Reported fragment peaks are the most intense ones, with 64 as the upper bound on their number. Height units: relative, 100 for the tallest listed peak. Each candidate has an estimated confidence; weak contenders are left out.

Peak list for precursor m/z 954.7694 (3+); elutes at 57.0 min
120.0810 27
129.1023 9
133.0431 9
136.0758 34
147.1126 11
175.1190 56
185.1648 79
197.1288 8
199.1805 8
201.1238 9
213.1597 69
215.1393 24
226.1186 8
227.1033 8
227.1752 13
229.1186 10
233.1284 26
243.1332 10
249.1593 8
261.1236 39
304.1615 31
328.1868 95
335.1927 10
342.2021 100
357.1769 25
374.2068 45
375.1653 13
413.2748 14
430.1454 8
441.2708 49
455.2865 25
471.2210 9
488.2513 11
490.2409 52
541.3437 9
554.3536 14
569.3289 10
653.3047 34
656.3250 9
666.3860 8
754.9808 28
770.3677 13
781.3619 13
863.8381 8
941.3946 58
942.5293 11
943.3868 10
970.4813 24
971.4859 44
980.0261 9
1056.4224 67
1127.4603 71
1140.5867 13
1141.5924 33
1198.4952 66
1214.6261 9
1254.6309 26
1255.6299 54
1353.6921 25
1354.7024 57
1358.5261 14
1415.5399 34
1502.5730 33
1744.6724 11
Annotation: y1 175.1190 | y2 304.1615 | y3 490.2409 | y4 653.3047 | y5 781.3619 | y6 941.3946 | y7 1056.4224 | y8 1127.4603 | y9 1198.4952 | y10 1358.5261 | y11 1415.5399 | y12 1502.5730 | b2 213.1597 | b3 342.2021 | b4 455.2865 | b5 569.3289 | b6 666.3860 | b8 942.5293 | a2 185.1648 | int LL-CO 199.1805 | int IE-CO 215.1393 | int LL 227.1752 | int PY-CO 233.1284 | int IE 243.1332 | int PY 261.1236 | int EIN 357.1769 | int PYL 374.2068 | int NPY 375.1653 | int INPY 488.2513 | imm C(cam) 133.0431 | imm Y 136.0758
Candidate peptides:
* VIEINPYLLGTM[Oxidation]SGC[Carbamidomethyl]AADC[Carbamidomethyl]QYWER	almost certain, 99%
Modified residues: oxidation on M12, carbamidomethylation on C15 and carbamidomethylation on C19; Chemical formula: C124H188N32O40S3; Calculated monoisotopic mass: 2861.2823 Da; Error: +1.4 ppm; Bond coverage: 18 of 23; Source protein: Proteasome subunit beta type-8 (PSMB8, P28062); Protein positions: 106-129; Taxon: Homo sapiens; Residues whose order the peaks leave open: V1-I2, Y7-L8, L9-M12

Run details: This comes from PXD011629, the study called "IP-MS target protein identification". Monoclonal antibodies were used to immunoprecipitate their target proteins from cell culture extracts, maize or zebrafish tissue lysates. The specific bands, identified by comparison with a negative antibody control on SDS-PAGE and Western blot, were excised and analysed by LC-MS/MS to identify the antigen. Antibody cross-linked to CNBr-activated Sepharose 4B, pull-down from membrane or nuclear extracts; target band excised from Coomassie-stained SDS-PAGE, in-gel digested; LC-MS/MS on Q Exactive or LTQ Orbitrap Velos. Sample conditions: material: SDS-PAGE gel band of immunoprecipitate; treatment: immunoprecipitation with monoclonal antibody; extract: antibody pull-down, in-gel digest. The peptides result from digestion with trypsin. Fragmentation: HCD.